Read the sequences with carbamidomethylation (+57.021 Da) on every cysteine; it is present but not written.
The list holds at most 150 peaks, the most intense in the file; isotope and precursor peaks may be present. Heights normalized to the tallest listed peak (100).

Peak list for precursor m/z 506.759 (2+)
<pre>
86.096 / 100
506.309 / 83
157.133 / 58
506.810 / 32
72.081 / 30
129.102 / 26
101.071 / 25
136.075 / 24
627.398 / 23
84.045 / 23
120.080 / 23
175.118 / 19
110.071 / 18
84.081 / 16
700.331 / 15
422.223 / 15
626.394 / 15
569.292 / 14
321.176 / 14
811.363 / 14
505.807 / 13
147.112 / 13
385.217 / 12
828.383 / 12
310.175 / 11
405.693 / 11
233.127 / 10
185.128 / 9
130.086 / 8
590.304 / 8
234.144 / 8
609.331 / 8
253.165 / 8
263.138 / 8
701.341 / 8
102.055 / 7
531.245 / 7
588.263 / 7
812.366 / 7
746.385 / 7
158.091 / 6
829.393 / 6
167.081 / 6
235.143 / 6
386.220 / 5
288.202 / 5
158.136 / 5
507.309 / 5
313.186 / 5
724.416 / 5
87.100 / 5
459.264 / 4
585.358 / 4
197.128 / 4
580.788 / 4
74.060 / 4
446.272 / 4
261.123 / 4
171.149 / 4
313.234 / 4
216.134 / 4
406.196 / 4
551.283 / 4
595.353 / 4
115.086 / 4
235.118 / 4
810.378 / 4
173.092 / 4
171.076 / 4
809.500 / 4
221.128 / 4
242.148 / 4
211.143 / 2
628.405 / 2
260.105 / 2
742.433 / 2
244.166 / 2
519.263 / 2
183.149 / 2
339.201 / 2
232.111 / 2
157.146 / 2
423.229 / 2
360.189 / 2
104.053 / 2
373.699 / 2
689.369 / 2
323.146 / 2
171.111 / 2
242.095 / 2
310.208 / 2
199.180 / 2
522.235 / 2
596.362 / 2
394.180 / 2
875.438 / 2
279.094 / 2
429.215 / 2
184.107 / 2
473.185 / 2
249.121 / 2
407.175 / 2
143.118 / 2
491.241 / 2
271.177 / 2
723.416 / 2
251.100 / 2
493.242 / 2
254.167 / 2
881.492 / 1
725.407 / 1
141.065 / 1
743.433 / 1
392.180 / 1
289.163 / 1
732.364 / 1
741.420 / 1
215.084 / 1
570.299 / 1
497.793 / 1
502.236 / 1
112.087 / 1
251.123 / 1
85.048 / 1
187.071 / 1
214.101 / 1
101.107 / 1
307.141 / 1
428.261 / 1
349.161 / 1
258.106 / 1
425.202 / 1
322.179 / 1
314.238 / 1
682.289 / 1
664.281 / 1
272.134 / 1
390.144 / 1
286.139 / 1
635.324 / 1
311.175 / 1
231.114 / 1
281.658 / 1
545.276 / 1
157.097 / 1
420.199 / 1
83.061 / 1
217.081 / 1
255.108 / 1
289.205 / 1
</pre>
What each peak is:
* 86.096 = Imm-L/I
* 157.133 = a2+
* 129.102 = y1-H2O+
* 101.071 = Imm-Q
* 84.045 = Imm-Q-NH3
* 120.080 = Imm-F
* 84.081 = Imm-K-NH3
* 700.331 = y6+
* 422.223 = y4+
* 569.292 = y5+
* 321.176 = y3+
* 811.363 = y7-NH3+
* 147.112 = y1+
* 828.383 = y7+
* 405.693 = y7-H2O++
* 185.128 = b2+
* 130.086 = y1-NH3+
* 234.144 = y2+
* 701.341 = y6+ M+1
* 812.366 = y7-NH3+ M+1
* 829.393 = y7+ M+1
* 158.136 = a2+ M+1
* 313.186 = b3+
* 87.100 = Imm-L/I M+1
* 74.060 = Imm-T
* 216.134 = y2-H2O+
* 406.196 = y7-H2O++ M+1
* 551.283 = y5-H2O+
* 810.378 = y7-H2O+
* 221.128 = FT-CO internal
* 242.148 = IQ internal
* 260.105 = QM internal
* 232.111 = QM-CO internal
* 423.229 = y4+ M+1
* 104.053 = Imm-M
* 249.121 = FT internal
* 407.175 = QMF internal
* 570.299 = y5+ M+1
* 85.048 = Imm-Q-NH3 M+1
* 101.107 = Imm-K
* 322.179 = y3+ M+1
* 231.114 = FT-H2O internal
Sequence: AIQMFTSSK - 0.99
Mods: none | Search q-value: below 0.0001 | Measured neutral mass: 1011.503 Da | Order not fixed by the main ion series: A1-I2
Probably co-isolated: LRDPLQLR, 2+, precursor 505.81. Ions: y1+ 175.118, y2+ 288.202, b3+ 385.217, b5+ 595.353, y5+ 626.394, b6+ 723.416, y6+ 741.420

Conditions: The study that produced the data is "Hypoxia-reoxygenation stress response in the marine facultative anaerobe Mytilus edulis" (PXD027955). The analysed material came from Mytilus edulis. Sample details: material: digestive gland mitochondria; extract: phosphoprotein enrichment; treatment: normoxic control. Digestion was done with trypsin. Recorded on Q Exactive.